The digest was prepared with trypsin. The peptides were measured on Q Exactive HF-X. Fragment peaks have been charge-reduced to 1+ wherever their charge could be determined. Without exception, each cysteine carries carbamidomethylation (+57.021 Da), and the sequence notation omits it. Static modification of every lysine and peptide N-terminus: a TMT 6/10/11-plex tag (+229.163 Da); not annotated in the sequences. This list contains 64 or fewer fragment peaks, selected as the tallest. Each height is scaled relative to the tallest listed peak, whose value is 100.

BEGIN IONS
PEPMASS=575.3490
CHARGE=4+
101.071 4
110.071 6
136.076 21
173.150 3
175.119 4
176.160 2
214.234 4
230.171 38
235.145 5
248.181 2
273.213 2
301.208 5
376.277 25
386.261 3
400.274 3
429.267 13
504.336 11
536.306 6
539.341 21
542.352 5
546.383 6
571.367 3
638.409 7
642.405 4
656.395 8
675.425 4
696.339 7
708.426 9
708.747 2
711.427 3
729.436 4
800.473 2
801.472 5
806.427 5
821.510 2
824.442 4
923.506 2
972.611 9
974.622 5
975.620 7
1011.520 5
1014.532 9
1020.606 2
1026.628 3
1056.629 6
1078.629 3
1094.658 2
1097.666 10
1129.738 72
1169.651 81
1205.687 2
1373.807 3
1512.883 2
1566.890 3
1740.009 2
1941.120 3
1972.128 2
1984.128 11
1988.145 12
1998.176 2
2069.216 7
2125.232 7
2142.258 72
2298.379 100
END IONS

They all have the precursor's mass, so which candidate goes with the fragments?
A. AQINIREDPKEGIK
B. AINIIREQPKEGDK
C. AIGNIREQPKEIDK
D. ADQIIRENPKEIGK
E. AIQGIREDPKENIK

A, namely AQINIREDPKEGIK. A count of matched b and y ions gives 11 for A, 3 for B, 3 for C, 8 for D and 4 for E.

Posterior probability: 99%
Marked peaks: 376.28 = y1 | 546.38 = y3 | 675.43 = y4 | 1129.74 = y6 | 1373.81 = y8 | 1998.18 = y13 | 301.21 = b1 | 429.27 = b2 | 542.35 = b3 | 656.40 = b4 | 1169.65 = b8 | 1512.88 = y9-NH3 | 1740.01 = y11-NH3 | 273.21 = a1 | 2298.38 = precursor | 101.07 = imm. Q | 230.17 = intact tag